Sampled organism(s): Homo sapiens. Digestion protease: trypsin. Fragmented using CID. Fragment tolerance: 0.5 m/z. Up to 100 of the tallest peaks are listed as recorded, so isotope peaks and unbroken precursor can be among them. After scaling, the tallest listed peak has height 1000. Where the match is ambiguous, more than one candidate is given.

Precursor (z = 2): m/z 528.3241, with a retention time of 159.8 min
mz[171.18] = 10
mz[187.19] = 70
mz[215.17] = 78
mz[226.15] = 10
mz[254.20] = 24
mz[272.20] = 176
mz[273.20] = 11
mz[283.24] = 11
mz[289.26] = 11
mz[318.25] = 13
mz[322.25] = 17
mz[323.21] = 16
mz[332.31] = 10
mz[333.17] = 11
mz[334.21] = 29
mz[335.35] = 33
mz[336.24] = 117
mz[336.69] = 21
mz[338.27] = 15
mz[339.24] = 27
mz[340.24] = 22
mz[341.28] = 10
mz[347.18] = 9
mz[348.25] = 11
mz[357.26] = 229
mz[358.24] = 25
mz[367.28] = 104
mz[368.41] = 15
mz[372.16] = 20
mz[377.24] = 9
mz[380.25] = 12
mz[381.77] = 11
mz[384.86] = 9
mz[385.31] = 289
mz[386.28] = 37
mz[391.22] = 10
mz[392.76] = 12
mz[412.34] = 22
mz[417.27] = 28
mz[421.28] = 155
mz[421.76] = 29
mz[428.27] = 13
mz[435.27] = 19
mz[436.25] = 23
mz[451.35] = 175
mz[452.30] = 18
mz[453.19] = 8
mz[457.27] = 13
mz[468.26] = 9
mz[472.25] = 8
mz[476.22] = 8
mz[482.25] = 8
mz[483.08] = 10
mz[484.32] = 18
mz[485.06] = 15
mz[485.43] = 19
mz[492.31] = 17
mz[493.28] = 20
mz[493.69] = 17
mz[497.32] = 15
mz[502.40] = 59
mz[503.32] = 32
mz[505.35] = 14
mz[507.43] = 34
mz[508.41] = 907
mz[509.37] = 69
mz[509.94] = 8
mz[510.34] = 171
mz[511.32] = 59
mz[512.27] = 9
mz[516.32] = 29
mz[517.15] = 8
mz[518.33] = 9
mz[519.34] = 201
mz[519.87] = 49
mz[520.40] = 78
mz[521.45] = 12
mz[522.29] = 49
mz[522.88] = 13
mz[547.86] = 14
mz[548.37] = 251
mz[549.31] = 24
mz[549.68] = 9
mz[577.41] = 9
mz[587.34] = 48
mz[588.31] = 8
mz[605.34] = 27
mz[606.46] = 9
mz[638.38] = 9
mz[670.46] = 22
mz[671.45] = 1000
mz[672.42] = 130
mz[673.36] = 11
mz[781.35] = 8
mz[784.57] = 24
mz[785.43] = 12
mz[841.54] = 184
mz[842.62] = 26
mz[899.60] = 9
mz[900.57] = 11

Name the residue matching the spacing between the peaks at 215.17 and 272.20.
The interval measures 57.03 and matches glycine (G), residue mass 57.02.

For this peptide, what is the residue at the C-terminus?
Lysine, i.e. K.

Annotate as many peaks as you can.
{"451.35": "y1+", "508.41": "y2+", "671.45": "y3+", "784.57": "y4+", "841.54": "y5+", "421.28": "y5++", "215.17": "b2+", "272.20": "b3+", "385.31": "b4+", "548.37": "b5+", "605.34": "b6+", "254.20": "b3-H2O+", "367.28": "b4-H2O+", "587.34": "b6-H2O+", "187.19": "a2+", "357.26": "a4+", "519.34": "p-H2O++", "368.41": "b4-H2O+ isotope", "386.28": "b4+ isotope", "452.30": "y1+ isotope", "509.37": "y2+ isotope", "549.31": "b5+ isotope", "588.31": "b6-H2O+ isotope", "606.46": "b6+ isotope", "672.42": "y3+ isotope", "785.43": "y4+ isotope", "842.62": "y5+ isotope"}

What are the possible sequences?
TLGLYGK[TMTpro]
Confidence: 95%
Could also be: none in contention

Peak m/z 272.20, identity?
m/z 272.20 corresponds to b3+, i.e. the first 3 residues (TLG), charge 1+.

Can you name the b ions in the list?
b2, b3, b4, b5 and b6.